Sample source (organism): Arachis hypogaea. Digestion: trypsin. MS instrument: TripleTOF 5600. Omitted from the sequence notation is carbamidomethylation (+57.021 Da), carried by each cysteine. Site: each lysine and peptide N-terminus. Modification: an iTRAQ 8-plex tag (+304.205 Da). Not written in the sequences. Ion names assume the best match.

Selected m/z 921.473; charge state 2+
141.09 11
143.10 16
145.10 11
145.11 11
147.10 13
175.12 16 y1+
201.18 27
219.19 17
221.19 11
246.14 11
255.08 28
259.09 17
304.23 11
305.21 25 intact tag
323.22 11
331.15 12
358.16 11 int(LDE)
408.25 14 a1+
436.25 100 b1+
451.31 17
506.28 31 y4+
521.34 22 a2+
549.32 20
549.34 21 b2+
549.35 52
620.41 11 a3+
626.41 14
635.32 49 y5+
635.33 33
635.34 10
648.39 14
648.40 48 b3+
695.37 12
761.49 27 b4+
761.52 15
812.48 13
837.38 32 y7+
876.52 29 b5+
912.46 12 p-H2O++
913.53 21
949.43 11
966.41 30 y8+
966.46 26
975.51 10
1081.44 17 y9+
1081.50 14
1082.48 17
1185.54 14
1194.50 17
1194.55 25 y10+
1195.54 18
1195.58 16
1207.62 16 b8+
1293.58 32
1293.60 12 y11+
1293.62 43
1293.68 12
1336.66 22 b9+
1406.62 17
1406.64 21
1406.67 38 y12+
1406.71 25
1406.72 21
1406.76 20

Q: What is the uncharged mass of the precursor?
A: 1840.931 Da, obtained as 2 × (m/z − 1.00728).

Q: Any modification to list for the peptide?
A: Negative.

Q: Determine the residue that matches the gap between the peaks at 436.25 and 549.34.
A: Gap of 113.09 observed, consistent with residue mass 113.08 for leucine or isoleucine (L/I).

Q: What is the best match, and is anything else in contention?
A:
- MLVLDESDEMLSR (prob. 0.99)

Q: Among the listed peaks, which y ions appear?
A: y1, y4, y5, y7, y8, y9, y10, y11 and y12.